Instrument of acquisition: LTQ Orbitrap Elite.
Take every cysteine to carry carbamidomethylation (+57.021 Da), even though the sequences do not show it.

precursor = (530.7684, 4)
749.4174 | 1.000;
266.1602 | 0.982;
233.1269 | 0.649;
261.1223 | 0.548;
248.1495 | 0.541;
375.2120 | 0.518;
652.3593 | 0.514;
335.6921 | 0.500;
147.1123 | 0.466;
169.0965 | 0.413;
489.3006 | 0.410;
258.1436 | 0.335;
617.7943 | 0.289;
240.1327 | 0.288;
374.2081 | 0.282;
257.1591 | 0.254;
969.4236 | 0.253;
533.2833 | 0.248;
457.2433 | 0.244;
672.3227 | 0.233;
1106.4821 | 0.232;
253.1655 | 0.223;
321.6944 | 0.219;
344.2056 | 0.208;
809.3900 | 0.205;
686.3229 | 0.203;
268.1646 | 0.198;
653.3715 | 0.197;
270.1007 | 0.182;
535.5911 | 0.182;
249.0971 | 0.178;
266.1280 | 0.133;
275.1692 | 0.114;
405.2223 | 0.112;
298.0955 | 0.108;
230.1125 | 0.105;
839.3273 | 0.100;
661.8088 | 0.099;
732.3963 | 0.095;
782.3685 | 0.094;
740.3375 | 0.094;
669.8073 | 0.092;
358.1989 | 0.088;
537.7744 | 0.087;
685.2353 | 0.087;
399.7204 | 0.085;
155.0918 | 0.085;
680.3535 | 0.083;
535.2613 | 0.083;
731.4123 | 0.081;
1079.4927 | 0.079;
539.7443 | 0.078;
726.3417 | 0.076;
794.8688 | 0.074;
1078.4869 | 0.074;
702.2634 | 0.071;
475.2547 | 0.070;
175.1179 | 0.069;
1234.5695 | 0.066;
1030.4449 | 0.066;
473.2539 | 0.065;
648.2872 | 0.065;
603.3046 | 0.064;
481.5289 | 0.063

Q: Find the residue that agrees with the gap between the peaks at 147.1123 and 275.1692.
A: Subtraction gives 128.0569, which matches the residue mass of glutamine (Q) (128.0586).

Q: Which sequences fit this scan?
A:
1) HKPAVHQFECHPYLTQK, very strong, 99%

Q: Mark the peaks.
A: y1 at 147.1123 | int PA at 169.0965 | int TQ at 230.1125 | int PY-CO at 233.1269 | b2-H2O at 248.1495 | y2-H2O at 257.1591 | y2-NH3 at 258.1436 | int PY at 261.1223 | int HQ at 266.1280 | b2 at 266.1602 | int PAV at 268.1646 | int CH-CO at 270.1007 | y2 at 275.1692 | int CH at 298.0955 | b6++ at 335.6921 | int PYL at 374.2081 | y6++ at 375.2120 | b7++ at 399.7204 | int PAVH at 405.2223 | b8++ at 473.2539 | int PYLT at 475.2547 | y4 at 489.3006 | int PAVHQ at 533.2833 | b9++ at 537.7744 | int PYLTQ at 603.3046 | b10++ at 617.7943 | y5 at 652.3593 | y5 13C at 653.3715 | y10++ at 661.8088 | int PAVHQF at 680.3535 | b11++ at 686.3229 | b12-NH3++ at 726.3417 | y6-H2O at 731.4123 | y6-NH3 at 732.3963 | y6 at 749.4174 | b10 at 1234.5695

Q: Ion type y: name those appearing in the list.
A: y1, y2, y4, y5, y6 and y10.

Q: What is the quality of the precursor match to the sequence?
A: The error is +1.1 ppm relative to the theoretical m/z of 530.7678.

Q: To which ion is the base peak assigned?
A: Peak at m/z 749.4174, assigned y6: the last 6 residues (PYLTQK), charge 1+.